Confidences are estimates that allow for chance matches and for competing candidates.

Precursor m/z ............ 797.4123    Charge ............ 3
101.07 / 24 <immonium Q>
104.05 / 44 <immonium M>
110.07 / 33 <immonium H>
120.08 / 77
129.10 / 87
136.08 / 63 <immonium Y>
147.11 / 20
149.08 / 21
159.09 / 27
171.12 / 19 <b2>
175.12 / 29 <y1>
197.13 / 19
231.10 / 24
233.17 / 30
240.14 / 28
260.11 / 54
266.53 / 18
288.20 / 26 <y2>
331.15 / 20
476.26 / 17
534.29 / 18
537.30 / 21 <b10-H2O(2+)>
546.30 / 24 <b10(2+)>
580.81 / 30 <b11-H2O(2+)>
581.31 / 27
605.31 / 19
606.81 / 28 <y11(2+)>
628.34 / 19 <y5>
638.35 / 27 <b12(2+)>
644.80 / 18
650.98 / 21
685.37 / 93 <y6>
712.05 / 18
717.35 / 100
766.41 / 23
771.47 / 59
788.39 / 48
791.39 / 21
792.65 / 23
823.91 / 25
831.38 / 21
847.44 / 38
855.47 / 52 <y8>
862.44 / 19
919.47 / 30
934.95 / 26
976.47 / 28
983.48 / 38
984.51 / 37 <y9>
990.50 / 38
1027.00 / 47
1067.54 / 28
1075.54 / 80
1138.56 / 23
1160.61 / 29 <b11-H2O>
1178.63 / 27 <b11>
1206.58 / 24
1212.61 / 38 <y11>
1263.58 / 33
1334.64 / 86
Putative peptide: GLYHVLHGTLSPMEGIGPDQLR - 90%
Mods: none; Bonds covered: 10 of 21; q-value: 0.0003; Protein match: Recombination protein RecR (recR, A0A8S0W1T3); Location: 104-125; Neutral mass: 2389.215 Da; Residues the ladder does not order: G1-L2, Y3-L10, G15-I16, P18-Q20

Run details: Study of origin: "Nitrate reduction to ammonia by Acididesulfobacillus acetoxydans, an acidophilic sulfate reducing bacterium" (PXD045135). The sample was sourced from Acididesulfobacillus acetoxydans. Digest: trypsin. Precursors were fragmented using HCD; instrument: Orbitrap Exploris 480.